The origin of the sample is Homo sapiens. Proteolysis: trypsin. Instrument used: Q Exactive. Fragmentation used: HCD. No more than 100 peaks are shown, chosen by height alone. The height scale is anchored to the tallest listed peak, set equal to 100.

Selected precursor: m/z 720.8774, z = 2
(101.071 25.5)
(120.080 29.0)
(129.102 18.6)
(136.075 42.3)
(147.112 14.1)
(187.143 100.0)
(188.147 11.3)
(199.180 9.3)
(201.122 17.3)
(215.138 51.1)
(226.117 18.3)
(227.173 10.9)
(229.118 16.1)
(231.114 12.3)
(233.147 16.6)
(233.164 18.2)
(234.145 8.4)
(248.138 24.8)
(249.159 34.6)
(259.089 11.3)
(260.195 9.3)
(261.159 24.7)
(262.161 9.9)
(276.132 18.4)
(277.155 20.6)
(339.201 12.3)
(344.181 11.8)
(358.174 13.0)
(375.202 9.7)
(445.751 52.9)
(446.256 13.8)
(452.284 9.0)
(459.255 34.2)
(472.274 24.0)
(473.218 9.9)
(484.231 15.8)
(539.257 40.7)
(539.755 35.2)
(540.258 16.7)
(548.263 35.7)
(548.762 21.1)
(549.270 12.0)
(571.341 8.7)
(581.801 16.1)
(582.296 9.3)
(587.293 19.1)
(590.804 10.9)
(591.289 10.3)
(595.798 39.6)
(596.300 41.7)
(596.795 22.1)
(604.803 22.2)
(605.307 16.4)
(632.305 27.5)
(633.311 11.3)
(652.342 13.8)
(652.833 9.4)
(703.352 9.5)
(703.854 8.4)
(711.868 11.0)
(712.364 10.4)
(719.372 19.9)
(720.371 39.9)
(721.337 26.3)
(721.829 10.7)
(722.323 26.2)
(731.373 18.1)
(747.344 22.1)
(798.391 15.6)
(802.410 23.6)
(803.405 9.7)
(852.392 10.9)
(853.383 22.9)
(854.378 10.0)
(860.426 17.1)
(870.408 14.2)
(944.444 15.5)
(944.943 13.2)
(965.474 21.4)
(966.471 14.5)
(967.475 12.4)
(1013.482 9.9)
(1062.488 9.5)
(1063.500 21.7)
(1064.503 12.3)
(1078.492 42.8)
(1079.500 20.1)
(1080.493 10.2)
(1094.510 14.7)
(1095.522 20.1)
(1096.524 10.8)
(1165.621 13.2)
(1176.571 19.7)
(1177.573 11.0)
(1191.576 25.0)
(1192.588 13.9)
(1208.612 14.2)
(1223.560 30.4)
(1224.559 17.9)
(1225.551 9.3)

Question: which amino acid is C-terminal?
Threonine (T)

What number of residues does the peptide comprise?
12 residues.

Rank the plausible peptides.
1. QFVEQHTPQLLT	secure

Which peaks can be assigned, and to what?
- 101.071: a1
- 120.080: imm F
- 215.138: y2-H2O
- 233.147: y2
- 248.138: a2
- 276.132: b2
- 339.201: internal PQL
- 358.174: b3-NH3
- 375.202: b3
- 452.284: internal PQLL
- 484.231: b8^2
- 539.257: b9-H2O^2
- 539.755: b9-H2O^2 isotope
- 540.258: b9-H2O^2 2nd isotope
- 548.263: b9^2
- 548.762: b9^2 isotope
- 571.341: y5
- 595.798: b10-H2O^2
- 596.300: b10-NH3^2
- 604.803: b10^2
- 605.307: b10^2 isotope
- 632.305: b5
- 633.311: b5 isotope
- 652.342: b11-H2O^2
- 652.833: b11-NH3^2
- 711.868: precursor-H2O^2
- 712.364: precursor-H2O^2 isotope
- 852.392: b7-H2O
- 853.383: b7-NH3
- 870.408: b7
- 1078.492: b9-NH3
- 1079.500: b9-NH3 isotope
- 1095.522: b9
- 1096.524: b9 isotope
- 1165.621: y10
- 1191.576: b10-NH3
- 1192.588: b10-NH3 isotope
- 1208.612: b10